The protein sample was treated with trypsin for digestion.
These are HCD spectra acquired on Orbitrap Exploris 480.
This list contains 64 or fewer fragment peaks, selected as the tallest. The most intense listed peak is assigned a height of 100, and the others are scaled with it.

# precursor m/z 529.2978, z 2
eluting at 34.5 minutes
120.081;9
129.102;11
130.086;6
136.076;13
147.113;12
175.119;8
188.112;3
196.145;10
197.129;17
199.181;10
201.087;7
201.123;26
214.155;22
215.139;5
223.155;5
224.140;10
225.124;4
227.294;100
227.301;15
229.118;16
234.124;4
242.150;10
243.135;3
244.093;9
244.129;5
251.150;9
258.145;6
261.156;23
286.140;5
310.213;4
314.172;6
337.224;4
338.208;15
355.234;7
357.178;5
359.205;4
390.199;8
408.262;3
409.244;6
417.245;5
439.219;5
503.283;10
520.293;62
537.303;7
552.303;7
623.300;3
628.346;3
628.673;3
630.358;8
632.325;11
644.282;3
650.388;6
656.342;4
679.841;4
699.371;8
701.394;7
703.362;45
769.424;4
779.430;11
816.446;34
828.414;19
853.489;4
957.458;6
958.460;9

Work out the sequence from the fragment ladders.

Neutral mass 1056.581 Da (precursor m/z 529.2978, 2+).

y ladder, read from the C-terminal end, beginning with water plus a proton (19.018):
y1 147.113: +128.095 = K
y2 261.156: +114.043 = N
y3 390.199: +129.043 = E
y4 503.283: +113.084 = L/I
y5 632.325: +129.042 = E
y6 703.362: +71.037 = A
y7 816.446: +113.084 = L/I
Remainder from the last y ion to MH+: 241.14 = a gap that may be L/I + Q (this step gives no order)

The b series goes from the N-terminus, and its starting value is a proton (1.007):
b2 242.150: +241.143 = a gap that may be L/I + Q (this step gives no order)
b3 355.234: +113.084 = L/I

Sequence with mass gaps: <241.143>LAELENK. L is written for L/I.

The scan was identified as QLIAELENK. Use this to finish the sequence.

- QL: calculated 241.143, observed 241.143
Total: 1056.582 Da calculated, 1056.581 Da from the precursor.

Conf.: near certain, 99%
Fragment matches:
* 129.102 = y1-H2O
* 130.086 = y1-NH3
* 147.113 = y1
* 201.087 = int AE
* 214.155 = a2
* 215.139 = int EL-CO
* 224.140 = b2-H2O
* 225.124 = b2-NH3
* 242.150 = b2
* 243.135 = int EL
* 244.093 = int EN
* 244.129 = y2-NH3
* 261.156 = y2
* 314.172 = int IAE
* 337.224 = b3-H2O
* 338.208 = b3-NH3
* 355.234 = b3
* 357.178 = int LEN
* 390.199 = y3
* 408.262 = b4-H2O
* 409.244 = b4-NH3
* 503.283 = y4
* 520.293 = parent-H2O++
* 537.303 = b5-H2O
* 632.325 = y5
* 650.388 = b6-H2O
* 703.362 = y6
* 779.430 = b7-H2O
* 816.446 = y7
Further peaks fit a co-eluting peptide: VEEFLYEK [z=2] - b2 229.118, y3 439.219, y4 552.303, y5 699.371, y6 828.414, y7 957.458